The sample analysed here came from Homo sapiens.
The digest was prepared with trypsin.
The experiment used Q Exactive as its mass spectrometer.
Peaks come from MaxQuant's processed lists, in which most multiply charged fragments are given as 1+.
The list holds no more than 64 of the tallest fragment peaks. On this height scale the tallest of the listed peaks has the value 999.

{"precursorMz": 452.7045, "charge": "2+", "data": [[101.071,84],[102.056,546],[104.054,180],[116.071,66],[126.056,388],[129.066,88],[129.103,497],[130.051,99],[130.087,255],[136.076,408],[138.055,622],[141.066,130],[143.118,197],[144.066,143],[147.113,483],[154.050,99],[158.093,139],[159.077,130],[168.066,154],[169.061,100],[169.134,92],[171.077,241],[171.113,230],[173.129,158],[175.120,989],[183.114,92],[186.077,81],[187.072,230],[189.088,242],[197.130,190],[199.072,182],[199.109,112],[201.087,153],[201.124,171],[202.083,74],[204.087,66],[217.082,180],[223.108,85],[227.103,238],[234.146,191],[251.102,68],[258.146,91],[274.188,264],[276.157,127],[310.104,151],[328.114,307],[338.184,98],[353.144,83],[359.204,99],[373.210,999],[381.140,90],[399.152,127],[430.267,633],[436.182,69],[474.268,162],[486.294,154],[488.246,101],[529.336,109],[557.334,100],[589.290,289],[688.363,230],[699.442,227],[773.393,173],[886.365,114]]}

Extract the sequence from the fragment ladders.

With a charge of 2+, the precursor at m/z 452.7045 amounts to 903.394 Da as a neutral molecule.

Stepping through the y ions from the C-terminus, beginning from water plus a proton (19.018):
y1 175.120: +156.102 = R
y2 274.188: +99.068 = V
y4 474.268: +200.080 = possibly A + E, or C + P
y5 589.290: +115.022 = D
Intact peptide (MH+) less the final y ion: 315.11 = possibly E + W

b series, N-terminal residue first, counted from a proton (1.007):
b1 130.051: +129.044 = a mass that would fit E
b2 187.072: +57.021 = G

Joining the ladders at b 187.072 and y 589.290: 129.05 = E

What the steps support is {129.044}GED{200.080}VR; they leave the rest open.

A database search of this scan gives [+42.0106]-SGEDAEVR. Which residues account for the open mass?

[+42.0106]-S weighs 129.043, for the gap of 129.044.
AE weighs 200.080, for the gap of 200.080.
Peptide mass: 903.393 Da (calculated).

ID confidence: 0.99
What each peak is: 102.056: a1, 130.051: b1, 158.093: y1-17, 159.077: a2, 169.061: b2-18, 175.120: y1, 187.072: b2, 274.188: y2, 474.268: y4, 589.290: y5